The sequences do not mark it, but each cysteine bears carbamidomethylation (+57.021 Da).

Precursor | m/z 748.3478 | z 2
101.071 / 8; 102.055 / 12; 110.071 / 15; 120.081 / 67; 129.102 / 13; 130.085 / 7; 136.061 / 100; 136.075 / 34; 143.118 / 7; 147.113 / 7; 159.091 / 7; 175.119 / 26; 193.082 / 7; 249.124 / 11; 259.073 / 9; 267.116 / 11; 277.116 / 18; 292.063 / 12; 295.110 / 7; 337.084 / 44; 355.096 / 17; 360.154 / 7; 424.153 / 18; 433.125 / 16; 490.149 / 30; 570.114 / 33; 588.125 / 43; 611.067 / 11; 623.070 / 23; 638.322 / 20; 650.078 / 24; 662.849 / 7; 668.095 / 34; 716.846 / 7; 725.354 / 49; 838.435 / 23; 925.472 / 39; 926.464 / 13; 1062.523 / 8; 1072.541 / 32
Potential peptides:
1) FEM[Oxidation]FSLSGTFGTR | very strong
Modified residues: oxidation on M3
Calculated monoisotopic mass: 1494.6813 Da
Precursor mass error: -0.2 ppm
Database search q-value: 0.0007
Observed mass: 1494.681 Da
What each peak is:
102.06  imm. E
120.08  imm. F
175.12  y1
249.12  a2
277.12  b2
360.15  b3-CH4SO
424.15  b3
638.32  y6
725.35  y7
838.44  y8
925.47  y9
1072.54  y10

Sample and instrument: The proteins were cleaved with trypsin. MS/MS acquired on Q Exactive.